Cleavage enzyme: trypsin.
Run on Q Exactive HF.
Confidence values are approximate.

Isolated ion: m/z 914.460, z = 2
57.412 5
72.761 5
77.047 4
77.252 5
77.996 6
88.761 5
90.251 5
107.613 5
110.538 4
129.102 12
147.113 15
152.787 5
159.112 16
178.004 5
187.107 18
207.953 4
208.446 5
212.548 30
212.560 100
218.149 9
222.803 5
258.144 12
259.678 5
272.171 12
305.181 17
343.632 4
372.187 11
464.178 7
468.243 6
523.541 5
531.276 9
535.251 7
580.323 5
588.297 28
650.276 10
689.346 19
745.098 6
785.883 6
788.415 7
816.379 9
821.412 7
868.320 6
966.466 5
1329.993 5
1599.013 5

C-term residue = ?
The residue is lysine (K).

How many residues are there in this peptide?
Residues: 17.

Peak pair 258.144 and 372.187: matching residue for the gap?
gap=114.043; residue=asparagine (N); residue mass=114.043

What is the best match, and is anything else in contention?
* SVANYDKVYVTGPESAK - 0.99

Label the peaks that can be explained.
147.11 = y(1); 218.15 = y(2); 305.18 = y(3); 531.28 = y(5); 588.30 = y(6); 689.35 = y(7); 788.42 = y(8); 785.88 = y(14)²⁺; 821.41 = y(15)²⁺; 187.11 = b(2); 258.14 = b(3); 372.19 = b(4); 535.25 = b(5); 650.28 = b(6); 129.10 = y(1)-H2O; 159.11 = a(2); 464.18 = int. ANYD